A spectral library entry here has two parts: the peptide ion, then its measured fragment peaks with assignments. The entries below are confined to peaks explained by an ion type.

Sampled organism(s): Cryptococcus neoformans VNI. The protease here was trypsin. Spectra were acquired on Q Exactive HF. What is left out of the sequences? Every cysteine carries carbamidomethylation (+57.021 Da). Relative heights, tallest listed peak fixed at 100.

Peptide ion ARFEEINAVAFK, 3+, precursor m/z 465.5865
72.081 17 immonium V
84.045 3 immonium E-H2O
84.081 4 immonium K-NH3
86.097 100 immonium L/I
87.056 13 immonium N
102.055 7 immonium E
120.081 8 immonium F
129.102 7 y1-H2O
130.087 4 y1-NH3
143.118 3 internal-AV-CO
147.113 13 y1
158.092 4 internal-NA-CO
171.113 4 internal-AV
186.087 4 internal-NA
211.119 3 b2-NH3
228.146 4 b2
242.150 2 internal-AVA
285.155 3 internal-NAV
294.181 11 y2
365.218 23 y3
504.257 8 b4
535.324 14 y5
605.302 4 a5
632.340 5 y6-NH3
633.299 36 b5
649.366 17 y6
746.381 6 b6
Certainty: 0.99

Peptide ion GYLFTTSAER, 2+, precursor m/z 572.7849
86.097 100 immonium L/I
120.081 11 immonium F
136.075 17 immonium Y
175.119 10 y1
193.097 49 a2
221.092 72 b2
233.164 15 internal-LF-CO
249.123 7 internal-FT
261.159 9 internal-LF
334.175 49 b3
375.198 5 y3
453.737 8 y8-H2O++
462.229 14 y4
563.277 23 y5
664.324 49 y6
811.392 25 y7
Certainty: 0.99